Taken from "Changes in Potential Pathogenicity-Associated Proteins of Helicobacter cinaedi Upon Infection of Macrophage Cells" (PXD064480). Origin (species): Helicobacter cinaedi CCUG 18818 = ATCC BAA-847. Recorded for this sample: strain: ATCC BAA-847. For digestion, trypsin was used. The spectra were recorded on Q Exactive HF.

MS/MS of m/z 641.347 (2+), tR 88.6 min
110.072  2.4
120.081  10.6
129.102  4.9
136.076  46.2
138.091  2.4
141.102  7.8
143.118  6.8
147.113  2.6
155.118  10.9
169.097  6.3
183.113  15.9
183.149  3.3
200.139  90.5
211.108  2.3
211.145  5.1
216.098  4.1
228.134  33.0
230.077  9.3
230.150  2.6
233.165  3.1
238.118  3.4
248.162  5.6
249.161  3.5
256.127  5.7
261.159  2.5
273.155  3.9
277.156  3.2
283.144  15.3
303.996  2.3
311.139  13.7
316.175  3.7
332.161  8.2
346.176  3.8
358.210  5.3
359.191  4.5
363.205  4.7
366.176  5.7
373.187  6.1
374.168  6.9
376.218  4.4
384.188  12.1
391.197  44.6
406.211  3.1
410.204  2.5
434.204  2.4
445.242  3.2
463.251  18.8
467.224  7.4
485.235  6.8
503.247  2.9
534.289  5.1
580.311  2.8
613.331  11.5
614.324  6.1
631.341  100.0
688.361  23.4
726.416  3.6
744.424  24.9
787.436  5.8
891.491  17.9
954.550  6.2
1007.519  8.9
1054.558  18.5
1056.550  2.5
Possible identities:
1) NLYFLPASQTK	0.99
Calculated mass: 1280.6765 Da
Precursor neutral mass: 1280.679 Da
Order not fixed by the main ion series: N1-L2
Annotation: imm F 120.081 | y1-H2O 129.102 | imm Y 136.076 | internal PA-CO 141.102 | y1 147.113 | internal PA 169.097 | internal LP-CO 183.149 | a2 200.139 | b2-NH3 211.108 | internal LP 211.145 | internal SQ 216.098 | b2 228.134 | y2-H2O 230.150 | internal FL-CO 233.165 | internal PAS-H2O 238.118 | y2 248.162 | internal LY-CO 249.161 | internal PAS 256.127 | internal FL 261.159 | internal LY 277.156 | internal YF-CO 283.144 | internal YF 311.139 | y6 2+ 316.175 | y3-H2O 358.210 | y3-NH3 359.191 | a3 363.205 | b3-H2O 373.187 | b3-NH3 374.168 | y3 376.218 | internal PASQ 384.188 | b3 391.197 | y4-H2O 445.242 | y4 463.251 | internal PASQT 485.235 | y5 534.289 | y6-H2O 613.331 | y6 631.341 | y7-H2O 726.416 | y7 744.424 | y8 891.491 | y9 1054.558